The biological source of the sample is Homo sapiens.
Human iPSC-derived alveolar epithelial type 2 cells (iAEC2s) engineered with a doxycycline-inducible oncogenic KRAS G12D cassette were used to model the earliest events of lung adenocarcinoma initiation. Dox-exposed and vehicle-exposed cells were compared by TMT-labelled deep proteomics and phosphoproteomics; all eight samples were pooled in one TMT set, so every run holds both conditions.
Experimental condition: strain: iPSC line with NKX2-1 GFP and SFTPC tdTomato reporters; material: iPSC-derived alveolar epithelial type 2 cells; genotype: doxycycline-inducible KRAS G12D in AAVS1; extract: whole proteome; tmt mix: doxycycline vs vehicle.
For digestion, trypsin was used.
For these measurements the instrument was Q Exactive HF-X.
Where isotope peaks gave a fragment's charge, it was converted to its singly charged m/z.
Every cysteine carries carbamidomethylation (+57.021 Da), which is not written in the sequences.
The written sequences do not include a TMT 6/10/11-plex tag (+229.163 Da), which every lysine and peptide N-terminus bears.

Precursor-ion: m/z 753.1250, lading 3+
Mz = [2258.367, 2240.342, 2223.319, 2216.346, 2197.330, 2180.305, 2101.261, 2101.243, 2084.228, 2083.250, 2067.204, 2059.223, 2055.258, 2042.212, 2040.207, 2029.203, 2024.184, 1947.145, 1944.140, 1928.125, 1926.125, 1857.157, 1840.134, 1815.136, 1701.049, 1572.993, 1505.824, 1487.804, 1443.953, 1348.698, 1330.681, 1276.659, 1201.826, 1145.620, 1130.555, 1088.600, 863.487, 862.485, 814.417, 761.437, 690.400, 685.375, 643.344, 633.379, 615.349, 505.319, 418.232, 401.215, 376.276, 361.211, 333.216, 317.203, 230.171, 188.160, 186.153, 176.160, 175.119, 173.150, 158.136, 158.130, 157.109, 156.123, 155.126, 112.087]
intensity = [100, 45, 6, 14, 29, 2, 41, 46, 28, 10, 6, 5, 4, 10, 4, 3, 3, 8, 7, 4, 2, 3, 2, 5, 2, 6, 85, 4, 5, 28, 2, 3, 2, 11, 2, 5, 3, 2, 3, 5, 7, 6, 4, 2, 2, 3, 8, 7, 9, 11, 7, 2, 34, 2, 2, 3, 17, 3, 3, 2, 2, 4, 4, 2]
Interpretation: SIKGKLEEQRPER [0.90]
PTMs: only the fixed ones
Explained intensity: 15%
Cleavages seen: 7 of 12
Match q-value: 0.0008
From protein: Translationally-controlled tumor protein (TPT1, P13693)
Location: 98-110
Taxon: Homo sapiens
Order taken from the database: I2-K5, L6-E7, P11-E12
Peak annotations: [(230.171, "intact tag"), (175.119, "y1"), (2083.250, "b12"), (401.215, "y3"), (685.375, "y5"), (1572.993, "b8"), (1443.953, "b7"), (2055.258, "a12"), (1857.157, "b10"), (814.417, "y6"), (317.203, "b1"), (112.087, "Imm-R-NH3"), (1840.134, "b10-NH3"), (1201.826, "b5"), (1701.049, "b9"), (157.109, "y1-H2O")]